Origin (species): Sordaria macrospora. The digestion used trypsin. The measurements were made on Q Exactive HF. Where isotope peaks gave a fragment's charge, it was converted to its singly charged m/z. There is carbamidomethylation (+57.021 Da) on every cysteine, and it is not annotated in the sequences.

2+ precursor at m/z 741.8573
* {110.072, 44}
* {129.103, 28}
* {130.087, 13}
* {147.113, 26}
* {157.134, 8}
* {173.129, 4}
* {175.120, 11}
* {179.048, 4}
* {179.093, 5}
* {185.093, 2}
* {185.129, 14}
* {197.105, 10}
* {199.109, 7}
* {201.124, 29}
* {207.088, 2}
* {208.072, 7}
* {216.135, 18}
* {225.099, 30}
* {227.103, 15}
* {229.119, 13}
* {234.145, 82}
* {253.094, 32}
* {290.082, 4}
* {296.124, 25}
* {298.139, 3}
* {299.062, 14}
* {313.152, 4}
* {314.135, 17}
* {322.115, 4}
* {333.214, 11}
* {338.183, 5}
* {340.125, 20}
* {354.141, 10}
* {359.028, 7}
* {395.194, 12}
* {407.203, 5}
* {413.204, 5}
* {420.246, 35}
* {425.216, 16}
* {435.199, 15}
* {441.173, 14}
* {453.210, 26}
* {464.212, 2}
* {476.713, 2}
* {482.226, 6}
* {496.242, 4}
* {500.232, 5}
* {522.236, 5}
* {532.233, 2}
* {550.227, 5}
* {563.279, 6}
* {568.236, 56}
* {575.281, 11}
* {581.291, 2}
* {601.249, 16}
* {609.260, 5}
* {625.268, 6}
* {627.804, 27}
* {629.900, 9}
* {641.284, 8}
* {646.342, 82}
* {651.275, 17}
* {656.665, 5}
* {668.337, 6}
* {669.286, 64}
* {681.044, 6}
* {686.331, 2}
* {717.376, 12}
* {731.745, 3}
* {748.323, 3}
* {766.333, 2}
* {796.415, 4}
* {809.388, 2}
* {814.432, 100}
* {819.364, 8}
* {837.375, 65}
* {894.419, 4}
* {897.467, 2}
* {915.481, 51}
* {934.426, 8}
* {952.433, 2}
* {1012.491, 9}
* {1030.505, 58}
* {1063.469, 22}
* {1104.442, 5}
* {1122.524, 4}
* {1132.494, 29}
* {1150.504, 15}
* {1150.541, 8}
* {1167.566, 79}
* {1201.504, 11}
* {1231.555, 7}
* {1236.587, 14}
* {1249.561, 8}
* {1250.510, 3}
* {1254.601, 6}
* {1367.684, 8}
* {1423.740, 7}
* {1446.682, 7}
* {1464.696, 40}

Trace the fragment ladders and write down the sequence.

For precursor m/z 741.8573 and charge 2+: neutral mass 1481.700 Da.

y ladder, read from the C-terminal end, beginning with water plus a proton (19.018):
y1 147.113: +128.095 = K
y2 234.145: +87.032 = S
y3 333.214: +99.069 = V
y4 420.246: +87.032 = S
y6 646.342: +226.096 = maybe E + P; order not shown
y7 717.376: +71.034 = A
y8 814.432: +97.056 = P
y9 915.481: +101.049 = T
y10 1030.505: +115.024 = D
y11 1167.566: +137.061 = H
y12 1254.601: +87.035 = S
y13 1367.684: +113.083 = L/I
From the last y ion to the intact peptide (MH+): 115.02 = D

The b ions, taken from the N-terminus, build up from a proton (1.007):
b2 229.119: +228.112 = maybe D + L/I, or E + V, or M + P; order not shown
b4 453.210: +224.091 = maybe H + S; order not shown
b5 568.236: +115.026 = D
b6 669.286: +101.050 = T
b7 766.333: +97.047 = P
b8 837.375: +71.042 = A
b9 934.426: +97.051 = P
b10 1063.469: +129.043 = E
b11 1150.504: +87.035 = S
b12 1249.561: +99.057 = V
Final b -> MH+ less water: 215.14 = maybe K + S; order not shown

The match is DLSHDTPAPESVSK (calculated mass 1481.700 Da). The steps do not tell L from I, so the letters chosen there are not shown by the ladders.

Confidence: confident
Annotated peaks: 110.072 (imm. H), 129.103 (y1-H2O), 130.087 (y1-NH3), 147.113 (y1), 197.105 (internal-SH-CO), 199.109 (internal-TP), 201.124 (a2), 207.088 (internal-SH-H2O), 216.135 (y2-H2O), 225.099 (internal-SH), 227.103 (internal-PE), 229.119 (b2), 234.145 (y2), 253.094 (internal-HD), 296.124 (internal-DTP-H2O), 298.139 (b3-H2O), 314.135 (internal-DTP), 322.115 (internal-SHD-H2O), 333.214 (y3), 338.183 (internal-LSH), 340.125 (internal-SHD), 354.141 (internal-HDT), 395.194 (internal-PAPE), 413.204 (internal-PESV), 420.246 (y4), 425.216 (a4), 435.199 (b4-H2O), 441.173 (internal-SHDT), 453.210 (b4), 482.226 (internal-PAPES), 550.227 (b5-H2O), 568.236 (b5), 575.281 (y11-H2O++), 581.291 (internal-PAPESV), 627.804 (y12++), 646.342 (y6), 651.275 (b6-H2O), 669.286 (b6), 717.376 (y7), 748.323 (b7-H2O), 766.333 (b7), 796.415 (y8-H2O), 814.432 (y8), 819.364 (b8-H2O), 837.375 (b8), 897.467 (y9-H2O), 915.481 (y9), 934.426 (b9), 1012.491 (y10-H2O), 1030.505 (y10), 1063.469 (b10), 1132.494 (b11-H2O), 1150.504 (b11), 1150.541 (y11-NH3), 1167.566 (y11), 1231.555 (b12-H2O), 1236.587 (y12-H2O), 1249.561 (b12), 1254.601 (y12), 1367.684 (y13)